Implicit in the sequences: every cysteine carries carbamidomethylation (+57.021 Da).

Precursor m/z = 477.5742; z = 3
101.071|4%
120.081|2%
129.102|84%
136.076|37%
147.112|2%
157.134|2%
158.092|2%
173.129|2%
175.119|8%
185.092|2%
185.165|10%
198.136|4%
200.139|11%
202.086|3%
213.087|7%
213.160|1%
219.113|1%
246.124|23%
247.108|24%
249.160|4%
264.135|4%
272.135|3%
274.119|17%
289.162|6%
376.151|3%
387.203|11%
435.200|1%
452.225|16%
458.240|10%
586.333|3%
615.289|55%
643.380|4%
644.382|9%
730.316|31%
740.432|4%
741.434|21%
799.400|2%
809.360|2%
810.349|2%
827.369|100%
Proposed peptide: QYLAKPDYYNR
How sure: 99%
Modifications: none
Formula: C66H95N17O19
Mass error: +1.2 ppm
Bond coverage: 6 of 10
Precursor neutral mass: 1429.701 Da
Labelled peaks: a1 = 101.071; Y immonium = 136.076; y1-NH3 = 158.092; y1 = 175.119; int PD-CO = 185.092; int AK = 200.139; int PD = 213.087; a2 = 264.135; y2-NH3 = 272.135; b2-H2O = 274.119; y2 = 289.162; int PDY = 376.151; b3-H2O = 387.203; y3-NH3 = 435.200; y3 = 452.225; b4-H2O = 458.240; b5-H2O = 586.333; y4 = 615.289; y5 = 730.316; b7-NH3 = 799.400; y6-H2O = 809.360; y6-NH3 = 810.349; y6 = 827.369

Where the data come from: The sample was taken from Schistosoma mansoni. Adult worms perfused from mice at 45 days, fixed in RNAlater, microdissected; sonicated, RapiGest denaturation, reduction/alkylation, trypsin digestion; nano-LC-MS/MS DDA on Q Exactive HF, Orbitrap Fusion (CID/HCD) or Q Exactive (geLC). Sample details: material: esophageal fragment; time: adult, 45 days after mouse infection. The peptides come from proteins digested with trypsin.